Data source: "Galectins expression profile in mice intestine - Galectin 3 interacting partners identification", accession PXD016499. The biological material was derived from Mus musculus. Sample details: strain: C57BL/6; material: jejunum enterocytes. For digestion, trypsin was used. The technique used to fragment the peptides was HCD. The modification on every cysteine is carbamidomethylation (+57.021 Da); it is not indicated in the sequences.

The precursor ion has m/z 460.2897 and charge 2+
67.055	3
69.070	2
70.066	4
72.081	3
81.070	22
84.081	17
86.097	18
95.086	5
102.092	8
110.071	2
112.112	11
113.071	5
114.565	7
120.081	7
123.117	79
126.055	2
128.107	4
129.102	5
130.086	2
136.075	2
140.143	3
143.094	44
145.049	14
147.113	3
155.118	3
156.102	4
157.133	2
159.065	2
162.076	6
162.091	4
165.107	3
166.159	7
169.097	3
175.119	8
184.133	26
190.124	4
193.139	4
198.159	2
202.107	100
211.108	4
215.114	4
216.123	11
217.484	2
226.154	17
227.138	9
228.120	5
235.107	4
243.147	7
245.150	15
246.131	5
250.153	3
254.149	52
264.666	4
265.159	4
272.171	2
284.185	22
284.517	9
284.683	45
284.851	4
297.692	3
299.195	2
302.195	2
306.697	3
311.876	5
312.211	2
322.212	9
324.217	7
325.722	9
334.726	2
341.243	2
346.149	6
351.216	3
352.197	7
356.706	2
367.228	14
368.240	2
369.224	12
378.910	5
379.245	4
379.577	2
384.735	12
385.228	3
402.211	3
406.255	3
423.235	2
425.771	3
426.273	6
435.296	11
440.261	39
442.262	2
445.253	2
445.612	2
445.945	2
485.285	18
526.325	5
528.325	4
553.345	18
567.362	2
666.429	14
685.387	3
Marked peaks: {"175.119": "y1", "272.171": "y2", "369.224": "y3", "440.261": "y4", "553.345": "y5", "666.429": "y6", "254.149": "b2", "351.216": "y3-H2O", "352.197": "y3-NH3", "423.235": "y4-NH3", "112.112": "a1", "226.154": "a2", "70.066": "immonium P", "86.097": "immonium L/I"}
First choice: (+26)-INLIAPPR 0.90
Modified residues: an acetaldehyde adduct on the N-terminus; Monoisotopic mass: 918.5651 Da; Intensity explained: 22%; Backbone bonds with an ion: 6 of 7; Precursor neutral mass: 918.565 Da; Residues the ladder does not order: I1-N2